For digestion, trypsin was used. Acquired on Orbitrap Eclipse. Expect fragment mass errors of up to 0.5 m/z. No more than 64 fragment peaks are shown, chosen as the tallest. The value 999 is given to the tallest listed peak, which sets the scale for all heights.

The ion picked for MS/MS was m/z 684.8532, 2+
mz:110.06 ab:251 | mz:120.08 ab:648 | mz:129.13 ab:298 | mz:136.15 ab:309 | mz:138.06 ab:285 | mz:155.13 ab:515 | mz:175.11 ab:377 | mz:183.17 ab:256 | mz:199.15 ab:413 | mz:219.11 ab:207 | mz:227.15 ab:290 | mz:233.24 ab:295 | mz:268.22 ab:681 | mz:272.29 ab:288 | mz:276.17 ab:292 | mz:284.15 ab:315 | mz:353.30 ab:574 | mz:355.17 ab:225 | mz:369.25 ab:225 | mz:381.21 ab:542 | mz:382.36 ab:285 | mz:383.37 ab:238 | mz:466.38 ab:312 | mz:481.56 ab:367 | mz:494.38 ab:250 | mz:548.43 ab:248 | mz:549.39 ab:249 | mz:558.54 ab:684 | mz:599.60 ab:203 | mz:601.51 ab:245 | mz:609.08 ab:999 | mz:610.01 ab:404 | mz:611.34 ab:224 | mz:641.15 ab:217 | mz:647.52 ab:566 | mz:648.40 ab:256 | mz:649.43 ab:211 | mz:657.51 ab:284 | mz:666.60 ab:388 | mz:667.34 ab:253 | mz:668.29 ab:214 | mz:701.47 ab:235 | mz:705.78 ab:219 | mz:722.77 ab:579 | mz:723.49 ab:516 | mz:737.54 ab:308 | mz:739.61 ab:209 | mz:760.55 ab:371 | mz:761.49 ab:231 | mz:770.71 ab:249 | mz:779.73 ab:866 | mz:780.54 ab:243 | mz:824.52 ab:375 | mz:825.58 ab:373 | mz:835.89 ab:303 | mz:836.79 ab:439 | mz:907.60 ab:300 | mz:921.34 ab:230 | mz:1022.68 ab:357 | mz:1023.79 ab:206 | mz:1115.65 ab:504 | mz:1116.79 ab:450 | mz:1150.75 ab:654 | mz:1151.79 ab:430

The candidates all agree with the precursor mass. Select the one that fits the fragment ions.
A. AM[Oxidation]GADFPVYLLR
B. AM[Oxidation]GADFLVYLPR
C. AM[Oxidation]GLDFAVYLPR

B (AM[Oxidation]GADFLVYLPR). The matched b and y ions number 10 for A, 14 for B and 9 for C.

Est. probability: 99%
Ions assigned: {"120.08": "immonium F", "136.15": "immonium Y", "175.11": "y1", "219.11": "b2", "272.29": "y2", "276.17": "b3", "548.43": "y4", "647.52": "y5", "648.40": "y5 isotope", "760.55": "y6", "761.49": "y6 isotope", "907.60": "y7", "1022.68": "y8", "1023.79": "y8 isotope", "1150.75": "y10", "1151.79": "y10 isotope"}